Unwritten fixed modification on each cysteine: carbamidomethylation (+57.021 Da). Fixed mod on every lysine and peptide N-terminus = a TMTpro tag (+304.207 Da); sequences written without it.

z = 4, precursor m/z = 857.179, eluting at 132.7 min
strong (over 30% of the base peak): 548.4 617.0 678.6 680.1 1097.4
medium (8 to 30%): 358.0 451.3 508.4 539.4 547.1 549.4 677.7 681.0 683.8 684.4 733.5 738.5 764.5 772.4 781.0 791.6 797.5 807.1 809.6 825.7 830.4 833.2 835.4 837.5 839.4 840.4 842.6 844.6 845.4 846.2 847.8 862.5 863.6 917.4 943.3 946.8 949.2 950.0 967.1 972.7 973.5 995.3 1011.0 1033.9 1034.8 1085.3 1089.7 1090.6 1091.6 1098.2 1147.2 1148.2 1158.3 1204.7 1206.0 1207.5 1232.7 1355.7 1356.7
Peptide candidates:
- FSPPEPGDTPTDEPDALYVACQGQ[Deamidated]PK [0.35]
- FSPPEPGDTPTDEPDALYVACQ[Deamidated]GQPK [0.30]
- FSPPEPGDTPTDEPDALYVACQGQPK with an M+1 precursor [0.25]
Observed mass: 3424.687 Da
Peak annotations for the first candidate:
451.3 y1
548.4 y2
1355.7 y9
678.6 y9²⁺
1097.4 y17²⁺
539.4 b2
733.5 b4
1232.7 b9
617.0 b9²⁺
862.5 y5 or b5
549.4 y2 iso1
1356.7 y9 iso1

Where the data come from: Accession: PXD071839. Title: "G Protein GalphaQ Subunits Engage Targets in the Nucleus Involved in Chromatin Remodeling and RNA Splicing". Sample species: Homo sapiens. Recorded for this sample: strain: HEK293A; material: cells; extract: streptavidin pulldown of biotinylated proteins; multiplexed conditions: Galphaq(Q209L)-TurboID, Galphaq(wild type)-TurboID, TurboID-CaaX control. The proteins had been digested by trypsin. Instrument and fragmentation method: Orbitrap Fusion, CID. MS2 resolution: low (0.5 m/z tolerance).